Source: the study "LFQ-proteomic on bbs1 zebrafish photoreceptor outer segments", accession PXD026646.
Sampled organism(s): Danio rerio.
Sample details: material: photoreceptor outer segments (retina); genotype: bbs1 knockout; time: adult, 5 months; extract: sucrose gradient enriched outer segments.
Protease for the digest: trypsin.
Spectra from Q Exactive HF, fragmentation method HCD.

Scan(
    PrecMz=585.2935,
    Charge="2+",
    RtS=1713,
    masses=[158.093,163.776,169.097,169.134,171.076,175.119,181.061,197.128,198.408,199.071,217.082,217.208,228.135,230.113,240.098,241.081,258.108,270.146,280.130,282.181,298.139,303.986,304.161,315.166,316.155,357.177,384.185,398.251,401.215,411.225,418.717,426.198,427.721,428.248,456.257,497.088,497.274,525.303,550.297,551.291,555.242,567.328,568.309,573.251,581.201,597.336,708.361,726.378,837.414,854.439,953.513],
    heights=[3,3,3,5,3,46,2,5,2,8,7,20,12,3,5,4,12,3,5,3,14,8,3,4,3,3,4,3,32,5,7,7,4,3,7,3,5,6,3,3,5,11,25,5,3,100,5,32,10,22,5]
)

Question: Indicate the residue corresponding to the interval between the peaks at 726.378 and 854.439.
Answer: The separation is 128.061, consistent with glutamine (Q) at residue mass 128.059.

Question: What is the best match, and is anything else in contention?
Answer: ESVQEPVPER
How sure: very strong, 99%

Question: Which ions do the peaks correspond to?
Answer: 175.119 -> y1, 304.161 -> y2, 401.215 -> y3, 597.336 -> y5, 726.378 -> y6, 854.439 -> y7, 427.721 -> y7^2, 953.513 -> y8, 217.082 -> b2, 316.155 -> b3, 573.251 -> b5, 158.093 -> y1-17, 384.185 -> y3-17, 708.361 -> y6-18, 837.414 -> y7-17, 418.717 -> y7-18^2, 199.071 -> b2-18, 298.139 -> b3-18, 426.198 -> b4-18, 555.242 -> b5-18, 169.134 -> int PV-28, 197.128 -> int PV, 228.135 -> int VQ, 230.113 -> int QE-28, 240.098 -> int QE-18, 258.108 -> int QE, 315.166 -> int SVQ, 357.177 -> int VQE